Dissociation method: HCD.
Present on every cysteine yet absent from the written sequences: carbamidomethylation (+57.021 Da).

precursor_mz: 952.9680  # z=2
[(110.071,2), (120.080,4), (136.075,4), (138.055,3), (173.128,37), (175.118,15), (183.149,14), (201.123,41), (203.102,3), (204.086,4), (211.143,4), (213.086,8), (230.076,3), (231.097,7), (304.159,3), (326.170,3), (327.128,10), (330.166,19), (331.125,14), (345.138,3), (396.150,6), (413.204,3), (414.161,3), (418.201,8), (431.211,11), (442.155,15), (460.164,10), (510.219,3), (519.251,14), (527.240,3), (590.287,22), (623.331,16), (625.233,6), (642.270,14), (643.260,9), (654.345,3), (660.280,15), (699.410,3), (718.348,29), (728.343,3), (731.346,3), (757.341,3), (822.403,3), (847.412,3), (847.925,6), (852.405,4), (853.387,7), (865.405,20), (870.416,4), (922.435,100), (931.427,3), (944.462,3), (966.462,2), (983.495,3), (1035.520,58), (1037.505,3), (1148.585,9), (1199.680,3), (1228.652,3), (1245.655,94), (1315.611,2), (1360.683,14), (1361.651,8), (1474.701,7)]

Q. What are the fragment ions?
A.
175.118	y(1)
304.159	y(2)
418.201	y(3)
519.251	y(4)
590.287	y(5)
718.348	y(6)
865.405	y(7)
922.435	y(8)
1035.520	y(9)
1245.655	y(11)
623.331	y(11)(2+)
1360.683	y(12)
201.123	b(2)
330.166	b(3)
431.211	b(4)
660.280	b(6)
757.341	b(7)
870.416	b(8)
983.495	b(9)
847.412	y(7)-H2O
413.204	b(4)-H2O
527.240	b(5)-H2O
642.270	b(6)-H2O
643.260	b(6)-NH3
852.405	b(8)-H2O
853.387	b(8)-NH3
966.462	b(9)-NH3
173.128	a(2)
944.462	precursor-NH3(2+)
183.149	PI-CO internal
203.102	ET-CO internal
211.143	PI internal
213.086	DP internal
230.076	ND internal
231.097	ET internal
326.170	DPI internal
327.128	NDP internal
331.125	TND internal
345.138	ETN internal
460.164	ETND internal
120.080	Imm-F

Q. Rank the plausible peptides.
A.
- SLETNDPILGFQATNER [99%]

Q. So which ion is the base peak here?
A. What appears at m/z 922.435 is y(8), namely the last 8 residues (GFQATNER), charge 1+.

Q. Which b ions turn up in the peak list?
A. b2, b3, b4, b6, b7, b8 and b9.

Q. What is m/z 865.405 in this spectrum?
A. Peak at m/z 865.405, assigned y(7): the last 7 residues (FQATNER), charge 1+.

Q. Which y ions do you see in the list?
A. y1, y2, y3, y4, y5, y6, y7, y8, y9, y11 and y12.